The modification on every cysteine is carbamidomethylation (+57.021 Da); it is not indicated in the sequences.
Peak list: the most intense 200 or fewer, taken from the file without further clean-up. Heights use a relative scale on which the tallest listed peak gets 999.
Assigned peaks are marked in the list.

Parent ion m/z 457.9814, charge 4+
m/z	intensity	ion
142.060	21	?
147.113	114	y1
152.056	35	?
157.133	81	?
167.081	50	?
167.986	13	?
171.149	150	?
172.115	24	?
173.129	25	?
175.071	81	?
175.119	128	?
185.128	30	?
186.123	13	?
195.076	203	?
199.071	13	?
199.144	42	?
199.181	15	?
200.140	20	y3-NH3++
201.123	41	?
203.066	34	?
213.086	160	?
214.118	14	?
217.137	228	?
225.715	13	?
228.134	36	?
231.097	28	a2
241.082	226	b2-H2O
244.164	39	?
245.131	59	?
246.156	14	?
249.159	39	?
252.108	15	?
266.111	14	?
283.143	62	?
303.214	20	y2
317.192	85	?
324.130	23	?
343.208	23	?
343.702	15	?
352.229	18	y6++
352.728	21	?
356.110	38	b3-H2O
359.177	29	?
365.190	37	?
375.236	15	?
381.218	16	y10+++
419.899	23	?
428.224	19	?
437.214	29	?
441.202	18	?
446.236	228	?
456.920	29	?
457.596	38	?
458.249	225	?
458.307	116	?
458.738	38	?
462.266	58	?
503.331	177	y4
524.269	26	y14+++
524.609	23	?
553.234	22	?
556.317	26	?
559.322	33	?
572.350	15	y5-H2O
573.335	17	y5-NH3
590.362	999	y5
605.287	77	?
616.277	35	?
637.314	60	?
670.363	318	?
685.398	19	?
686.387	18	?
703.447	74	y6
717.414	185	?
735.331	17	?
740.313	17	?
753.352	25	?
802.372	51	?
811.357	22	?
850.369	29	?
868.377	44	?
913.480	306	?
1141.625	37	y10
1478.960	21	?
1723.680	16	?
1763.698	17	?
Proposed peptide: EEDSLNHETAISSLRK
Match probability: 0.90
PTMs: none
Calculated mass: 1827.8963 Da
Precursor mass error: +0.1 ppm
Share of listed intensity explained: 31%
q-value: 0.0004
Source protein: Myosin-3 (myo-3, P12844)
Organism: Caenorhabditis elegans
Precursor neutral mass: 1827.896 Da

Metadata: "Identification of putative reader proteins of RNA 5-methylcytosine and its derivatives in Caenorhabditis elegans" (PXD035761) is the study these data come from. Sample origin: Caenorhabditis elegans. Sample details: material: whole worm lysate, RNA bait pulldown; time: gravid adult; medium: NGM plates with E. coli HB101. The proteins had been digested by trypsin. Acquisition instrument: Q Exactive. Multiply charged fragments may be listed at their singly charged m/z, since the data were charge-deconvoluted.